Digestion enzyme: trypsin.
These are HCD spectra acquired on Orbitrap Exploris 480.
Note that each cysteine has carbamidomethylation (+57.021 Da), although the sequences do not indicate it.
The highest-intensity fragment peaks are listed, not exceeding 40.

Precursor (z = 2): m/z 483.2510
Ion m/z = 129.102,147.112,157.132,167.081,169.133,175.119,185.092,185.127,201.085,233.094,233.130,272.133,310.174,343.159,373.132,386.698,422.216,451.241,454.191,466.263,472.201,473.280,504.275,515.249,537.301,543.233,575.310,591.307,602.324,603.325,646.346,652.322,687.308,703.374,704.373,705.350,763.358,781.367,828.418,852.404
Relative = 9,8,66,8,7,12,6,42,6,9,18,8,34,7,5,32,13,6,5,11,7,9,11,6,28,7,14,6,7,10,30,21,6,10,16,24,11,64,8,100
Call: IAEDAGVYK (0.99)
Mods: none
Chemical formula: C43H68N10O15
Precursor error: +0.9 ppm
Bonds covered: 7 of 8
Precursor neutral mass: 964.487 Da
Assignments:
mz,ion
147.112,y1
310.174,y2
466.263,y4
537.301,y5
652.322,y6
781.367,y7
852.404,y8
185.127,b2
129.102,y1-H2O
763.358,y7-H2O
157.132,a2
201.085,AE internal
343.159,DAGV internal
373.132,EDAG internal